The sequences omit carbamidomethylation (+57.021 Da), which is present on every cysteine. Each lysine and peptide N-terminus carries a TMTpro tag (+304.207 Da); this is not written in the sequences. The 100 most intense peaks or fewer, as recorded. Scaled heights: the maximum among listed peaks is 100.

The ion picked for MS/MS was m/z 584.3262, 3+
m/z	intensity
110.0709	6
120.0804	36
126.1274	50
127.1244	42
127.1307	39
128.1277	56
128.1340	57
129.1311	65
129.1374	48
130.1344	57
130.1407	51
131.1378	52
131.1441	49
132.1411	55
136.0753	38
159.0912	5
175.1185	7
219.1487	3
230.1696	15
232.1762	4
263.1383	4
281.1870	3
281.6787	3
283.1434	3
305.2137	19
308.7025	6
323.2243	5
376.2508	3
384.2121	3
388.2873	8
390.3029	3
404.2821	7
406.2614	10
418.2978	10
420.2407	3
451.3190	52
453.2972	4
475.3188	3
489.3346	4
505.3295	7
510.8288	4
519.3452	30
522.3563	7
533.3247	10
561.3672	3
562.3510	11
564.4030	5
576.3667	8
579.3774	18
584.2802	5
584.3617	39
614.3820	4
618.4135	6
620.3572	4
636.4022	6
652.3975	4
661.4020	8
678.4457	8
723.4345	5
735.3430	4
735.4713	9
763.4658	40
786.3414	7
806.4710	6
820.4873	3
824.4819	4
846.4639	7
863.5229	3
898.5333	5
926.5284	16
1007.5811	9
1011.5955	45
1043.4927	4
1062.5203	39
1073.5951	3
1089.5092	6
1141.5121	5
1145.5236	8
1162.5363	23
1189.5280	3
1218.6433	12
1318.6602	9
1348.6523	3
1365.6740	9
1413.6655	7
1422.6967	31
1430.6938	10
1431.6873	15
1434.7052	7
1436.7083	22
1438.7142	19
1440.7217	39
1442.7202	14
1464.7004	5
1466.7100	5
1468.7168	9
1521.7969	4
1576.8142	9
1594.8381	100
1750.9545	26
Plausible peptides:
  IDSVWPFEK with a sodium ion in place of a proton (+21.982 Da) (unlocalised) (confidence 0.40)
Neutral mass: 1749.957 Da
Peak identities:
y1: 451.32
y4: 846.46
y7: 1218.64
b1: 418.30
b2: 533.32
b3: 620.36
a1: 390.30
a2: 505.33
precursor: 1750.95
F immonium: 120.08
W immonium: 159.09
tag ion: 305.21
tag reporter: 126.13
tag reporter: 127.12
tag reporter: 127.13
tag reporter: 128.13
tag reporter: 128.13
tag reporter: 129.13
tag reporter: 129.14
tag reporter: 130.13
tag reporter: 130.14
tag reporter: 131.14
tag reporter: 131.14
tag reporter: 132.14

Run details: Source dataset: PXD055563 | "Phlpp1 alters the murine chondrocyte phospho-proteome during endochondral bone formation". The biological material was derived from Mus musculus. Recorded for this sample: material: chondrocytes; extract: total protein (unenriched); fraction: 02. Cleavage enzyme: trypsin. MS/MS acquired on Orbitrap Fusion Lumos.